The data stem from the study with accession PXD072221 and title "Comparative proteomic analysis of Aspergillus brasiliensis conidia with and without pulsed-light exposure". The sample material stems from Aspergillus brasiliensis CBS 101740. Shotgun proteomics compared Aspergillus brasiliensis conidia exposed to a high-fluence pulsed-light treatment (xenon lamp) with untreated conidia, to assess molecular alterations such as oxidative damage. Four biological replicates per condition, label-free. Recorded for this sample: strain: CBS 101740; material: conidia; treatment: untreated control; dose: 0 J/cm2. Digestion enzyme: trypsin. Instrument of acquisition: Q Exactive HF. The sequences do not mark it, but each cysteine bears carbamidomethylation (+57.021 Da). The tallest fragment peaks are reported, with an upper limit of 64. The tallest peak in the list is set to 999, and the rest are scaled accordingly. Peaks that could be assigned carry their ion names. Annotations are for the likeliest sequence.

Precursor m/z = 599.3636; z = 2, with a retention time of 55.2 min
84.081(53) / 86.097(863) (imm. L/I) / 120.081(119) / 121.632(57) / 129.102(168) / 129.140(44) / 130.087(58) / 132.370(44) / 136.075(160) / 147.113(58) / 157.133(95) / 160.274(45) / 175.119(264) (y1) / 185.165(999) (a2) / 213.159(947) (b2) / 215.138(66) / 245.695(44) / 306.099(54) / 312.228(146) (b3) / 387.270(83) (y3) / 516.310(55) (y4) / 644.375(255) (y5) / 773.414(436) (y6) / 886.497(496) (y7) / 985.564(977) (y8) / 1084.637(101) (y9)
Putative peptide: IVVLEQELVR [0.99]
Mods: none | Calculated monoisotopic mass: 1196.7129 Da | Matched intensity: 84% | Bonds covered: 8 of 9 | Source protein: Sphingolipid long chain base-responsive protein PIL1 (ASPBRDRAFT_673367, A0A1L9UMG1) | Protein's organism: Aspergillus brasiliensis | Observed mass: 1196.713 Da | Order not shown by the fragments: L8-V9